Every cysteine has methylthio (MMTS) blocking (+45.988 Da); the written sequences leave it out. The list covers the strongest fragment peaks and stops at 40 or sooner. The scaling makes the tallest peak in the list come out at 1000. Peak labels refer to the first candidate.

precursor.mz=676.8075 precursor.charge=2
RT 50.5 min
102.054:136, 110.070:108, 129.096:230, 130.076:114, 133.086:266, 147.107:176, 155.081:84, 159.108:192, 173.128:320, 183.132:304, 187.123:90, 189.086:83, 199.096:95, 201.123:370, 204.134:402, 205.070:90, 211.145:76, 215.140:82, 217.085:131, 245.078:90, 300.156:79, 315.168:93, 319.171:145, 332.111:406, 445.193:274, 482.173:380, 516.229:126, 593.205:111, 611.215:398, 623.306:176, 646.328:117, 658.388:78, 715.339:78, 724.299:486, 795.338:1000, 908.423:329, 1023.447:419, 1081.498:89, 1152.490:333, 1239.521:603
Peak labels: 204.134 (y2 +GK), 482.173 (y4 +CE), 611.215 (y5 +E), 724.299 (y6 +L), 795.338 (y7 +A), 908.423 (y8 +I), 1023.447 (y9 +D), 1152.490 (y10 +E), 1239.521 (y11 +S), 201.123 (b2 +IS), 445.193 (b4 +ED), 315.168 (y3-H2O), 593.205 (y5-H2O), 173.128 (a2), 245.078 (internal ED), 300.156 (internal DIA), 332.111 (internal SED), 102.054 (imm. E)
Peptide: ISEDIALECEGK
Estimated confidence: 99%
Other possibilities: n/a
Elemental formula: C55H93N13O22S2 | Monoisotopic mass: 1351.6000 Da | Mass error: +0.4 ppm | Intensity explained: 68% | Cleavages seen: 9 of 11 | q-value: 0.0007 | Taxon: Arabidopsis thaliana | Cleavage: one end was not made by the enzyme | Stretches of unproven order: C9-E10, G11-K12

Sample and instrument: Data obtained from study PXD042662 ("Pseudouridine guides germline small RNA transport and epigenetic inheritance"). Species of origin: Arabidopsis thaliana. Experimental condition: extract: anti-GFP immunoprecipitation. Protease: trypsin. Acquired on Orbitrap Exploris 480.